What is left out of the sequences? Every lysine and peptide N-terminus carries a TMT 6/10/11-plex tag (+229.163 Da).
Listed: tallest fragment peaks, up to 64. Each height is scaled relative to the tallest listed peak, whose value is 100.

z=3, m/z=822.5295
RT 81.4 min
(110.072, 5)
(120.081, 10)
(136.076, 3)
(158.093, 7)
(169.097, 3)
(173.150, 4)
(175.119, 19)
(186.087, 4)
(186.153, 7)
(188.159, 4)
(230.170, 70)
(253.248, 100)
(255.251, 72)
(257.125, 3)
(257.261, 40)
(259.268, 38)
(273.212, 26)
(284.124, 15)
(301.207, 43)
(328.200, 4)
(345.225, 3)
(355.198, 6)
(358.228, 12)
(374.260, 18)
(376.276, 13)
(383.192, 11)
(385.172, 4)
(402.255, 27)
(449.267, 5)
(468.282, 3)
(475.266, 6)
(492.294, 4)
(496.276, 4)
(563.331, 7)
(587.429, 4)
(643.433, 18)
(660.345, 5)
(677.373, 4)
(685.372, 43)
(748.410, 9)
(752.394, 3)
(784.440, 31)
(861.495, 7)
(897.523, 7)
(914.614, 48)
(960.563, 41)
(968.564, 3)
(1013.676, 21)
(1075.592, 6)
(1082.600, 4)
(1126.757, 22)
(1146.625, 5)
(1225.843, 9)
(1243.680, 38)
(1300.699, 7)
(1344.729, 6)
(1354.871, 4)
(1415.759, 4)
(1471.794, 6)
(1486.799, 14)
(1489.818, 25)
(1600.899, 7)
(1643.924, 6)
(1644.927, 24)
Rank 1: KIVDVLVEQNIIPGIK
Confidence in the match: 0.90
Runners-up: none found
Chemical formula: C106[13C]12H204N23[15N]3O29; Matched intensity: 19%; Backbone bonds with an ion: 7 of 15
What each peak is: 230.17 = tag ion | 376.28 = y1 | 587.43 = b1 | 643.43 = y4 | 914.61 = b4 | 1013.68 = b5 | 1126.76 = b6 | 1354.87 = b8
Probably mixed in: ATPGEVLANAFGLR (2+, m/z 822.97): 175.12 = y1 | 345.23 = y3 | 402.26 = b2 | 492.29 = y4 | 563.33 = y5 | 677.37 = y6 | 685.37 = b5 | 748.41 = y7 | 784.44 = b6 | 861.50 = y8 | 897.52 = b7 | 960.56 = y9 | 968.56 = b8 | 1082.60 = b9 | 1146.63 = y11 | 1243.68 = y12 | 1344.73 = y13

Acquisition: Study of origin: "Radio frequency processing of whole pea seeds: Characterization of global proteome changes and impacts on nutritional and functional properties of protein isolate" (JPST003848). The sample was obtained from Lathyrus oleraceus subsp. oleraceus. Cleaved with trypsin. Note that the instrument was Q Exactive.